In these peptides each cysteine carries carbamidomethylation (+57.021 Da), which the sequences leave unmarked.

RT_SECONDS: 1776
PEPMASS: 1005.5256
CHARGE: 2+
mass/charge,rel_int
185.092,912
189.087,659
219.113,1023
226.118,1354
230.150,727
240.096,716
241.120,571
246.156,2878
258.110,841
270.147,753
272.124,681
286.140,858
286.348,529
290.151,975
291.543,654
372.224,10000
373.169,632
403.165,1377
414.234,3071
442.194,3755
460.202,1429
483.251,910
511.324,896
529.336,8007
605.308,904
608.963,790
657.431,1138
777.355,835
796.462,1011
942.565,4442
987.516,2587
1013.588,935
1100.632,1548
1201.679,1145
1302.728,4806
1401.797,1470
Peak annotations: [(529.336, "y5"), (657.431, "y6 +K"), (942.565, "y9 +PST"), (1100.632, "y11 +SA"), (1201.679, "y12 +T"), (1302.728, "y13 +T"), (1401.797, "y14 +V"), (189.087, "b2 +ST"), (511.324, "y5-H2O"), (258.110, "b3-H2O"), (460.202, "b5-H2O"), (185.092, "int. PS"), (230.150, "int. TK"), (270.147, "int. PAT"), (286.140, "int. PST"), (414.234, "int. PSTK")]
Putative peptide: STSTTMVTTSAPSTKPATLK
Probability correct: 90%
Runners-up: none
Mods: none; Calculated mass: 2009.0351 Da; Precursor mass error: +0.8 ppm; Bond coverage: 8 of 19; Protein: Pumilio-repeat, RNA-binding protein (LMXM_11_0470, E9ANJ3); Protein's organism: Leishmania mexicana

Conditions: Sample organism: Leishmania mexicana MHOM/GT/2001/U1103. Conditions of this sample: strain: MHOM/GT/2001/U1103 Cas9 T7; material: flagellar skeletons (axonemes) of promastigotes; genotype: parental (Cas9 T7); extract: detergent- and salt-insoluble flagellar skeleton fraction. Peptides were produced with trypsin as the protease. Spectra were acquired by HCD fragmentation; the instrument was Q Exactive.